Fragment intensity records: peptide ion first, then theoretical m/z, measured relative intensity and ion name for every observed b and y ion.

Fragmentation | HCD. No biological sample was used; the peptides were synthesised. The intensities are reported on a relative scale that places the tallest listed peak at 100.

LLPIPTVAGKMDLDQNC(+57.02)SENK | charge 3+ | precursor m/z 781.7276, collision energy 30
1538.657;6 <y13>,
1353.541;6 <y11>,
1059.004;22 <y19^2+>,
1010.477;6 <y18^2+>,
994.389;6 <y8>,
953.935;100 <y17^2+>,
905.409;11 <y16^2+>,
879.362;7 <y7>,
854.885;15 <y15^2+>,
805.351;13 <y14^2+>,
769.832;7 <y13^2+>,
751.304;4 <y6>,
637.261;3 <y5>,
477.230;4 <y4>,
324.228;10 <b3>,
261.156;11 <y2>,
227.175;16 <b2>,
147.113;8 <y1>

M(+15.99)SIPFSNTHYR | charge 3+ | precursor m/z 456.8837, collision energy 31
1021.485;14 <y8>,
924.432;50 <y7>,
777.364;82 <y6>,
690.332;17 <y5>,
576.289;16 <y4>,
567.788;1 <y9^2+>,
511.246;100 <y8^2+>,
475.241;16 <y3>,
462.720;26 <y7^2+>,
445.212;4 <b4>,
389.186;12 <y6^2+>,
348.159;27 <b3>,
345.670;3 <y5^2+>,
338.182;17 <y2>,
288.648;3 <y4^2+>,
238.124;6 <y3^2+>,
235.075;32 <b2>,
175.119;14 <y1>

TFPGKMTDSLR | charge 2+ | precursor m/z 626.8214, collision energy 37
1004.519;100 <y9>,
907.467;59 <y8>,
850.445;11 <y7>,
722.350;73 <y6>,
591.310;56 <y5>,
502.763;63 <y9^2+>,
490.262;13 <y4>,
454.237;26 <y8^2+>,
425.726;12 <y7^2+>,
375.235;56 <y3>,
249.123;9 <b2>,
175.119;82 <y1>

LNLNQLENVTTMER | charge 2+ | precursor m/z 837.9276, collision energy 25
1447.721;16 <y12>,
1334.637;62 <y11>,
1220.594;44 <y10>,
1139.605;4 <b10>,
1092.535;90 <y9>,
1038.558;11 <b9>,
979.451;100 <y8>,
939.489;5 <b8>,
850.409;63 <y7>,
825.446;4 <b7>,
736.366;21 <y6>,
724.364;32 <y12^2+>,
696.404;16 <b6>,
667.822;12 <y11^2+>,
637.297;72 <y5>,
610.801;4 <y10^2+>,
583.320;27 <b5>,
536.250;29 <y4>,
455.261;17 <b4>,
435.202;19 <y3>,
341.218;22 <b3>,
304.162;18 <y2>,
228.134;84 <b2>,
175.119;13 <y1>

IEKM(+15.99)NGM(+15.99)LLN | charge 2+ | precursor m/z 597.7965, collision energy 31
1081.502;12 <y9>,
1062.532;13 <b9>,
952.459;38 <y8>,
949.448;69 <b8>,
836.364;58 <b7>,
689.329;11 <b6>,
632.307;9 <b5>,
518.264;28 <b4>,
475.228;40 <b8^2+>,
418.686;66 <b7^2+>,
371.229;8 <b3>,
246.145;49 <y2>,
243.134;42 <b2>,
133.061;100 <y1>

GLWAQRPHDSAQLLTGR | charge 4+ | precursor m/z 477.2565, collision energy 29
1219.597;2 <b11>,
946.501;1 <b8>,
787.415;1 <b14^2+>,
775.413;1 <y14^2+>,
739.895;1 <y13^2+>,
730.873;26 <b13^2+>,
712.389;6 <b6>,
687.415;1 <y6>,
674.331;96 <b12^2+>,
610.302;36 <b11^2+>,
597.815;1 <y11^2+>,
579.304;4 <y15^3+>,
574.783;11 <b10^2+>,
559.356;17 <y5>,
556.288;1 <b5>,
531.267;5 <b9^2+>,
473.754;1 <b8^2+>,
446.272;52 <y4>,
357.192;5 <b3>,
333.188;100 <y3>,
280.182;1 <y5^2+>,
232.140;12 <y2>,
223.640;3 <y4^2+>,
175.119;12 <y1>,
171.113;5 <b2>,
167.098;1 <y3^2+>

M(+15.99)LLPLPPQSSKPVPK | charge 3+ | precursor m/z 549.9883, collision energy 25
1064.610;5 <y10>,
967.557;4 <y9>,
870.504;1 <y8>,
750.961;1 <y14^2+>,
742.446;2 <y7>,
694.419;26 <y13^2+>,
681.400;1 <b6>,
655.414;1 <y6>,
637.877;76 <y12^2+>,
589.351;4 <y11^2+>,
584.348;3 <b5>,
568.382;1 <y5>,
532.809;100 <y10^2+>,
484.282;2 <y9^2+>,
471.264;1 <b4>,
440.287;1 <y4>,
435.756;1 <y8^2+>,
374.211;44 <b3>,
371.727;1 <y7^2+>,
261.127;30 <b2>,
244.166;6 <y2>,
147.113;3 <y1>